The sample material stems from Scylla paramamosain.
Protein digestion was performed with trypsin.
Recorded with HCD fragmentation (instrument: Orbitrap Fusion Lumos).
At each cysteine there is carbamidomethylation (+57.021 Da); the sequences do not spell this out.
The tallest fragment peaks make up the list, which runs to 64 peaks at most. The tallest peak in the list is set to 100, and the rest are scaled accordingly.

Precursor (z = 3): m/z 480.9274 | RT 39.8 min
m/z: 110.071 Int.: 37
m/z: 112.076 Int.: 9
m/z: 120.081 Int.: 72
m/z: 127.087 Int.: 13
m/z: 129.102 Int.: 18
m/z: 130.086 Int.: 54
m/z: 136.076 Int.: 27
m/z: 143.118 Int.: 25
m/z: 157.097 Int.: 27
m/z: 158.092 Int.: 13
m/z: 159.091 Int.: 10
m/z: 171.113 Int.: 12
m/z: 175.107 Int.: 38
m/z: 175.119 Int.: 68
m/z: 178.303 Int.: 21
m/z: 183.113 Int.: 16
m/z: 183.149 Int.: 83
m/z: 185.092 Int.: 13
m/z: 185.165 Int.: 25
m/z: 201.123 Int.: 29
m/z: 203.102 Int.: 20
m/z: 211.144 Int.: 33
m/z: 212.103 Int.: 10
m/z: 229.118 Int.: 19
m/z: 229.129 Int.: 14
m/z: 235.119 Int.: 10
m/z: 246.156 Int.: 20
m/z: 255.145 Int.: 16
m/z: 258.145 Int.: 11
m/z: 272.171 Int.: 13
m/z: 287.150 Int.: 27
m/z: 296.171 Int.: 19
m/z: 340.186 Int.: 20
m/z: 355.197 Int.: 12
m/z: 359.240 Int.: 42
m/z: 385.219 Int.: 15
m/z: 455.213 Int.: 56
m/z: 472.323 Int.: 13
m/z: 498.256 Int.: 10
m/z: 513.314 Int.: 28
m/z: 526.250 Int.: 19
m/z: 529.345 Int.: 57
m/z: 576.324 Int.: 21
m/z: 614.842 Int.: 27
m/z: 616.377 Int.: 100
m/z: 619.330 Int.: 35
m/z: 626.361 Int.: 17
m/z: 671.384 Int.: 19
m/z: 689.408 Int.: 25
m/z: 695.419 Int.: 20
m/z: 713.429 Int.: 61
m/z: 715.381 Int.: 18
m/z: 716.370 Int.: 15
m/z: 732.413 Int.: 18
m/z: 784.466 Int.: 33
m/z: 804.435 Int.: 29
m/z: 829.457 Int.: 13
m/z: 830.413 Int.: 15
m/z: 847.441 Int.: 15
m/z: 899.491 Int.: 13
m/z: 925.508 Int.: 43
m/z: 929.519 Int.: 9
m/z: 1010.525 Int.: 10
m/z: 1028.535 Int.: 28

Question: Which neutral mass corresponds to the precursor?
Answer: It comes to 1439.760 Da, via (m/z − 1.00728) × 3.

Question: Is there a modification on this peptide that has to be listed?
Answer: Negative.

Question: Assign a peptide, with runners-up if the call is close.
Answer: TTPIEDAPSGLIAR
Conf.: 0.99
Other possibilities: nothing close

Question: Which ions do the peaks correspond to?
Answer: 158.092 y1-NH3; 175.107 a2; 175.119 y1; 185.092 b2-H2O; 203.102 b2; 229.129 y2-NH3; 246.156 y2; 258.145 internal SGL; 340.186 internal PIE; 355.197 internal PSGL; 359.240 y3; 455.213 internal PIED; 472.323 y4; 526.250 internal PIEDA; 529.345 y5; 616.377 y6; 695.419 y7-H2O; 713.429 y7; 784.466 y8; 899.491 y9; 1010.525 y10-H2O; 1028.535 y10

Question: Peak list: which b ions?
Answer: b2.

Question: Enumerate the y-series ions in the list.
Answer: y1, y2, y3, y4, y5, y6, y7, y8, y9 and y10.